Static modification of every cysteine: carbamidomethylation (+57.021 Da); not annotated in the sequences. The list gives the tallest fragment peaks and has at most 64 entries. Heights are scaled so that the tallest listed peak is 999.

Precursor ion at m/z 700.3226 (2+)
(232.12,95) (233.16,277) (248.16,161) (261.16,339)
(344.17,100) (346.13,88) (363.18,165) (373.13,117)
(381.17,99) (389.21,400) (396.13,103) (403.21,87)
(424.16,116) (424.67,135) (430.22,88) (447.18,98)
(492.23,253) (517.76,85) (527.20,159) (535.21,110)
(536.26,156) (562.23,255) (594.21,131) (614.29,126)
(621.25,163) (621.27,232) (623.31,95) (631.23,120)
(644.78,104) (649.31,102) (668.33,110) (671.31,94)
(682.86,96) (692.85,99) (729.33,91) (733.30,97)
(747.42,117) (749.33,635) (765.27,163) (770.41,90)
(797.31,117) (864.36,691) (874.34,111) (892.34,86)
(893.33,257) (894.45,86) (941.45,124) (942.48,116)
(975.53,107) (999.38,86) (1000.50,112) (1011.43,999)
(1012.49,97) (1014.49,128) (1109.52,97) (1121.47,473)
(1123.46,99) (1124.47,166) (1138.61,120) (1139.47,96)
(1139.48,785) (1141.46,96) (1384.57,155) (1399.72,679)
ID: FIQFDQEEDTK [confident]
Molecular formula: C62H90N14O23 | Calculated mass: 1398.6303 Da | Precursor mass error: +0.2 ppm | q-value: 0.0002
Peak assignments:
  233.16 a2+
  248.16 y2+
  261.16 b2+
  363.18 y3+
  389.21 b3+
  492.23 y4+
  621.27 y5+
  749.33 y6+
  864.36 y7+
  1011.43 y8+
  1121.47 y9-H2O+
  1139.48 y9+

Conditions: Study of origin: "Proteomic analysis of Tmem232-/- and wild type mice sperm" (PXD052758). Sample species: Mus musculus. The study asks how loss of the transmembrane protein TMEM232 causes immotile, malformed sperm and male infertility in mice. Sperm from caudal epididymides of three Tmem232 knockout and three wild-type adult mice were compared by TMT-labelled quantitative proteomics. Sample conditions: material: sperm from caudal epididymis; time: 8 weeks old; multiplexed genotypes: Tmem232 knockout and wild type. The sample was digested using trypsin. The instrument was timsTOF Pro. Fragment peaks have been charge-reduced to 1+ wherever their charge could be determined.